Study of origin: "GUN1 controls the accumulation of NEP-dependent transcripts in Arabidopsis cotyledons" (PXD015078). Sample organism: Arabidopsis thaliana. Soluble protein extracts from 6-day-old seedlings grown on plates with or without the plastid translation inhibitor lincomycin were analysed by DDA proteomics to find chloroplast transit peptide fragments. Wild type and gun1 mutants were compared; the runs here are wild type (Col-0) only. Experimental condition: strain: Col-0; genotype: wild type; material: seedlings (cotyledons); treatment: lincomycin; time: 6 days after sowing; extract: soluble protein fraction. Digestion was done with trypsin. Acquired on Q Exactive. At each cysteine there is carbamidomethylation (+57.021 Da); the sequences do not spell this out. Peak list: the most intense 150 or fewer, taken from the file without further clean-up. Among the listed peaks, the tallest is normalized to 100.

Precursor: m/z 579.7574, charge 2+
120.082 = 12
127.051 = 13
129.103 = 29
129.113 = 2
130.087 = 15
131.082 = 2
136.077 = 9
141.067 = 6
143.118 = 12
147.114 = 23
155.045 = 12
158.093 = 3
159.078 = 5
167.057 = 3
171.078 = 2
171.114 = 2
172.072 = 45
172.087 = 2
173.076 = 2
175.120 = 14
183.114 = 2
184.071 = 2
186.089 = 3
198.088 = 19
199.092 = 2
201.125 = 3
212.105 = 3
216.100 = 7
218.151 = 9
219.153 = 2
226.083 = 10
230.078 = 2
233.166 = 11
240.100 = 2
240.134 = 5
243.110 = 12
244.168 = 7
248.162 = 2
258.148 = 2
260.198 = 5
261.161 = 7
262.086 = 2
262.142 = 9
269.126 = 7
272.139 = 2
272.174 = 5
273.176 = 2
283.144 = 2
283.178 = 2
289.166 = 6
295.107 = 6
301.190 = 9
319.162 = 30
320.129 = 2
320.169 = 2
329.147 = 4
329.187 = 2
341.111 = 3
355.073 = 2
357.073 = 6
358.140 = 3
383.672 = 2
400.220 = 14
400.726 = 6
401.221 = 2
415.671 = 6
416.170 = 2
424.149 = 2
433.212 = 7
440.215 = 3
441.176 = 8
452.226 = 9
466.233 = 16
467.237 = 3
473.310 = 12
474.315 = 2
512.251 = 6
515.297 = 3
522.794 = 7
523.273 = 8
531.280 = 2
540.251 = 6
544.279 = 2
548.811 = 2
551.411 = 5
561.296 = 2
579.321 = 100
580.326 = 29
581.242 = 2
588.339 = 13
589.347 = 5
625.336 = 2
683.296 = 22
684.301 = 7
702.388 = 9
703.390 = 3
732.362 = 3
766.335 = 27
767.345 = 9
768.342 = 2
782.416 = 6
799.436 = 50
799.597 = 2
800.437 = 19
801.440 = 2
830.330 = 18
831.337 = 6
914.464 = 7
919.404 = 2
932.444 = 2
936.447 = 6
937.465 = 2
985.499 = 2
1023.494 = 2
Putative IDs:
1) ASGIM(ox)CAYNR (99%)
PTMs: oxidation on M5 | Chemical formula: C46H75N15O16S2 | Theoretical neutral mass: 1157.4958 Da | Mass error: +3.9 ppm | Intensity explained: 23%
Annotated peaks: immonium R 129.113, a2 131.082, immonium Y 136.077, b2-H2O 141.067, y1-NH3 158.093, b2 159.078, y1 175.120, b3-H2O 198.088, b3-H2O isotope 199.092, b3 216.100, y2-NH3 272.139, y2 289.166, a4 301.190, b4 329.187, y6-CH4SO 2+ 383.672, y6 2+ 415.671, y6 2+ isotope 416.170, y3 452.226, y4 523.273, y5 683.296, y5 isotope 684.301, y6-CH4SO 766.335, y6-CH4SO isotope 767.345, y6-CH4SO 2nd isotope 768.342, y6 830.330, y6 isotope 831.337, y8-CH4SO 936.447